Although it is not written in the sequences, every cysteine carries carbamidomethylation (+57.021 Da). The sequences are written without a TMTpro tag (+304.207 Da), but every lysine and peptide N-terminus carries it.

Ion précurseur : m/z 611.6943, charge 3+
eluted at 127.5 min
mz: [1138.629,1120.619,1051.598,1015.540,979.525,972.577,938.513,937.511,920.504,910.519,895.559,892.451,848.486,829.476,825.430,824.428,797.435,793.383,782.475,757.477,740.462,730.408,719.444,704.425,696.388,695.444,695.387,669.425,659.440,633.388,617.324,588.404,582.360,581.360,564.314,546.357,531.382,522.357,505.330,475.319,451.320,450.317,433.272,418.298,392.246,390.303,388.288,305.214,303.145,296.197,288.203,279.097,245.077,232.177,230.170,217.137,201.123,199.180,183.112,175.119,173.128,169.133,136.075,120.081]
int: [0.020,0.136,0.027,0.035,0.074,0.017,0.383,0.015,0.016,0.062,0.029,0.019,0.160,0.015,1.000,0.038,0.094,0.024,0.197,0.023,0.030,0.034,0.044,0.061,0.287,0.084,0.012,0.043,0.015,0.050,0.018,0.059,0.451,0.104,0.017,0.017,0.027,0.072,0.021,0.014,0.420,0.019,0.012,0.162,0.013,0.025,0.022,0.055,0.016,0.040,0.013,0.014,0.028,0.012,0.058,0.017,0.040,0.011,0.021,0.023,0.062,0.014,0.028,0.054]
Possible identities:
1. LYDEIISLMK - 99%
PTMs: only the fixed ones
Chemical formula: C72[13C]14H143N13[15N]4O23S
Theoretical neutral mass: 1832.0615 Da
Intensity explained: 75%
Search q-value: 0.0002
Measured neutral mass: 1832.061 Da
Order not fixed by the main ion series: none
Peak identities: {"immonium Y": 136.075, "int(IS-CO)": 173.128, "int(IS-H2O)": 183.112, "int(IS)": 201.123, "int(DE)": 245.077, "int(YD)": 279.097, "whole tag": 305.214, "a1": 390.303, "b1": 418.298, "y1": 451.320, "b2": 581.360, "y2": 582.360, "y3": 695.444, "b3": 696.388, "y4": 782.475, "a4": 797.435, "b4": 825.430, "y5": 895.559, "a5": 910.519, "b5-H2O": 920.504, "b5": 938.513, "b6": 1051.598, "b7-H2O": 1120.619, "b7": 1138.629}

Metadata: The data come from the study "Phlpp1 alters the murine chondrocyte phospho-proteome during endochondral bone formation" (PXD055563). organism=Mus musculus. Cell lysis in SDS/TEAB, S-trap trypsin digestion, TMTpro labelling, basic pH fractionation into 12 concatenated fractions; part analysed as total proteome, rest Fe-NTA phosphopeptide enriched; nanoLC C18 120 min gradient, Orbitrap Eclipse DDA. Sample details: material: chondrocytes; extract: total protein (unenriched); fraction: 03. Enzymatic digestion was performed using trypsin.